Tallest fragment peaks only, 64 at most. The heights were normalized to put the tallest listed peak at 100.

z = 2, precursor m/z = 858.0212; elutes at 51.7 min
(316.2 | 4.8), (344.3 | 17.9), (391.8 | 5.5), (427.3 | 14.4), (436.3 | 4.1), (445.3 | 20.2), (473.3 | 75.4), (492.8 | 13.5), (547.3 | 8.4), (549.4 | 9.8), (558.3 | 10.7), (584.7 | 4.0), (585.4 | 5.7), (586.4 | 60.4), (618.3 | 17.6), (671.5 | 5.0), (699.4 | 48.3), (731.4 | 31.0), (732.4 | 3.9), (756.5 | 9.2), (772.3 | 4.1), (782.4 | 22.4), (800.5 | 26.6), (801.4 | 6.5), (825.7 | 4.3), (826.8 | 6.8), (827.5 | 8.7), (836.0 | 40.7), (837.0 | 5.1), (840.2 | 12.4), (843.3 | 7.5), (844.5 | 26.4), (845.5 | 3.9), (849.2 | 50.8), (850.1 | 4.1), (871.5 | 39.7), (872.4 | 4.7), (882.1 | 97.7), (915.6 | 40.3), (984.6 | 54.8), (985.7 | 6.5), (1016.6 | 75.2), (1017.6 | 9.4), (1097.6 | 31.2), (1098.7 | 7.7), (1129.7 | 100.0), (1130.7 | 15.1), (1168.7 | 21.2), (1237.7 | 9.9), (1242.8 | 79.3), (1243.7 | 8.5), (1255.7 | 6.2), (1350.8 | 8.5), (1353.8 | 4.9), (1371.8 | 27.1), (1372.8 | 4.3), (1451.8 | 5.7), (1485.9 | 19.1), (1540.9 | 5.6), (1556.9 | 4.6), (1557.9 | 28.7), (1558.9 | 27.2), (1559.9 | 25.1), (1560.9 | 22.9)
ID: [+229.1629]-NEILTAILASLTAR - 99%
Theoretical neutral mass: 1714.0192 Da | Precursor error: +5.1 ppm | Cleavages seen: 11 of 13 | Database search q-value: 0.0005 | Source protein: Alpha-ketoglutarate-dependent dioxygenase FTO (FTO, Q9C0B1) | Position in protein: 432-445 | Taxon: Homo sapiens | Precursor neutral mass: 1714.028 Da | Stretches of unproven order: L11-A13
Fragment annotation:
  1129.7 y(11)
  1242.8 y(12)
  473.3 b(2)
  1016.6 y(10)
  586.4 b(3)
  984.6 b(7)
  849.2 precursor-H2O(2+)
  699.4 b(4)
  915.6 y(9)
  871.5 b(6)
  1097.6 b(8)
  731.4 y(7)
  1371.8 y(13)
  800.5 b(5)
  844.5 y(8)
  782.4 b(5)-H2O
  1168.7 b(9)
  445.3 a(2)
  344.3 b(1)
  618.3 y(6)
  1130.7 y(11) isotope
  558.3 a(3)
  1237.7 b(10)-H2O
  1017.6 y(10) isotope
  827.5 y(8)-NH3
  1243.7 y(12) isotope
  1350.8 b(11)-H2O
  547.3 y(5)
  1098.7 b(8) isotope
  985.7 b(7) isotope
  801.4 b(5) isotope
  1255.7 b(10)
  1451.8 b(12)-H2O
  1540.9 b(13)
  671.5 a(4)
  1353.8 y(13)-H2O
  316.2 a(1)
  872.4 b(6) isotope
  1372.8 y(13) isotope
  772.3 a(5)
  732.4 y(7) isotope
  845.5 y(8) isotope

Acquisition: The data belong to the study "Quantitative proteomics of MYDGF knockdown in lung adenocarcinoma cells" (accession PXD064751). Taxonomy: Homo sapiens. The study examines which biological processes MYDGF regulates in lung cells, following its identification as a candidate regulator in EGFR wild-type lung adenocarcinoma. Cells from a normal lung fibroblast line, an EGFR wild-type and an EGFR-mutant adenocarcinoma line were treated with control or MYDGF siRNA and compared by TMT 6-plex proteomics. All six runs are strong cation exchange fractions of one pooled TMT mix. Enzyme: trypsin. Mass spectrometer Orbitrap Fusion Lumos, fragmentation CID. Fragment tolerance: 0.5 m/z.